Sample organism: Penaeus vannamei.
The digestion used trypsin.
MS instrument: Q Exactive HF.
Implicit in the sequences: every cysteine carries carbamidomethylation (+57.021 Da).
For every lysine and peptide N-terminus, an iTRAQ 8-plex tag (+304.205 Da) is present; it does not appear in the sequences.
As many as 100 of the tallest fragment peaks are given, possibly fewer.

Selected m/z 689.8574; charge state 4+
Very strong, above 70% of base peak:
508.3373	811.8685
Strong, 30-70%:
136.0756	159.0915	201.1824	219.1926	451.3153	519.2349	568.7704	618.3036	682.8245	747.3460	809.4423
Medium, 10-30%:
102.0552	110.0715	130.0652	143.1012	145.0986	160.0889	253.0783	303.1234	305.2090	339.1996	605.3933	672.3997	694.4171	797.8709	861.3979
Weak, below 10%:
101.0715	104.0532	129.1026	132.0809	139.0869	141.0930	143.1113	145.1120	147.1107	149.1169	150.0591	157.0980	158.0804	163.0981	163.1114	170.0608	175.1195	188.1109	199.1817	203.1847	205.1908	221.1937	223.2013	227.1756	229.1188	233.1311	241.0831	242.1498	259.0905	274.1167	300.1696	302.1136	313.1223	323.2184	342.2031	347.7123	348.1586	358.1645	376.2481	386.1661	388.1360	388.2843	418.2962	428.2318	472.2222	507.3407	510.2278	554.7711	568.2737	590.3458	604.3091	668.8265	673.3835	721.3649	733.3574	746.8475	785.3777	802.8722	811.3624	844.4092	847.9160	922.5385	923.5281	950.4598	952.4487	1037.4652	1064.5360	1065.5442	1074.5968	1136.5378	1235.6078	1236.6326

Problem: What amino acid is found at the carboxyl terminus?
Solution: Lysine, written K.

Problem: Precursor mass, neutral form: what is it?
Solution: It is 2755.400 Da, since (m/z − 1.00728) × 4 gives that value.

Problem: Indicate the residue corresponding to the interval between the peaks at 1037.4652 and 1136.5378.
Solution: The peaks are 99.0726 apart, matching valine (V) with residue mass 99.0684.

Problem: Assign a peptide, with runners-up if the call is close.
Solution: AMYDHDVVEEEVLLDWGK (99%)

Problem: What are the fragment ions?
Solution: [(102.0552, "E immonium"), (104.0532, "M immonium"), (110.0715, "H immonium"), (136.0756, "Y immonium"), (159.0915, "W immonium"), (199.1817, "int LL-CO"), (227.1756, "int LL"), (229.1188, "int VE"), (241.0831, "int EE-H2O"), (259.0905, "int EE"), (274.1167, "int DW-CO"), (302.1136, "int DW"), (339.1996, "y3-NH3++"), (342.2031, "int EVL"), (347.7123, "y3++"), (376.2481, "b1+"), (388.1360, "int EEE"), (451.3153, "y1+"), (508.3373, "y2+"), (510.2278, "b6-H2O++"), (519.2349, "b6++"), (568.7704, "b7++"), (618.3036, "b8++"), (682.8245, "b9++"), (694.4171, "y3+"), (747.3460, "b10++"), (785.3777, "b4+"), (809.4423, "y4+"), (811.8685, "b11++"), (861.3979, "b12++"), (1037.4652, "b6+"), (1136.5378, "b7+"), (1235.6078, "b8+")]

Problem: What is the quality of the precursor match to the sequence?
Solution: m/z (calc) = 689.8570; error = +0.6 ppm.

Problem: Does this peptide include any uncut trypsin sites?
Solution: No missed cleavages.

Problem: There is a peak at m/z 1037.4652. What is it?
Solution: What appears at m/z 1037.4652 is b6+, namely the first 6 residues (AMYDHD), charge 1+.